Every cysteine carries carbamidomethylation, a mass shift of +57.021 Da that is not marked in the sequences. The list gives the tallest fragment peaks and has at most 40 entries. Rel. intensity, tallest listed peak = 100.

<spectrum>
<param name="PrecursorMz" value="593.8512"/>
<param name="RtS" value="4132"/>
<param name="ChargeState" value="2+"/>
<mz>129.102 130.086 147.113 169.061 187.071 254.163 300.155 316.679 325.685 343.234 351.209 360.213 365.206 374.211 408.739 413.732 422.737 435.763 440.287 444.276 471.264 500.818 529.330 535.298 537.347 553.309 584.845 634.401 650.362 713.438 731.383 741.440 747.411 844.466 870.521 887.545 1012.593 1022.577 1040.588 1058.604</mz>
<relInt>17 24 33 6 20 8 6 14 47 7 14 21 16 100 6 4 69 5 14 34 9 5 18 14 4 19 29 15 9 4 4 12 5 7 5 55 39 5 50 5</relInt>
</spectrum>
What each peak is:
ion	m/z
y_1-H2O	129.102
y_1-NH3	130.086
y_1	147.113
b_2-H2O	169.061
b_2	187.071
int(PR)	254.163
b_3	300.155
b_6-H2O++	316.679
b_6++	325.685
y_3	343.234
b_7-H2O++	365.206
b_7++	374.211
b_8-H2O++	413.732
b_8++	422.737
y_8-NH3++	435.763
y_4	440.287
y_8++	444.276
b_9++	471.264
y_9++	500.818
y_10++	529.330
b_5-H2O	535.298
b_5	553.309
precursor-H2O++	584.845
b_6	650.362
b_7	747.411
b_8	844.466
y_8-NH3	870.521
y_8	887.545
a_10	1012.593
b_10-H2O	1022.577
b_10	1040.588
Ranked matches:
  EGLPRPPPPVK 0.99
PTMs: none; Formula: C55H91N15O14; Monoisotopic mass: 1185.6870 Da; Intensity explained: 89%; From protein: Xaa-Arg dipeptidase (PM20D2, Q8IYS1); Position in protein: 145-155; Protein's organism: Homo sapiens; Order not fixed by the main ion series: P4-R5

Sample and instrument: The sample was obtained from Homo sapiens. Fragmentation was carried out by HCD.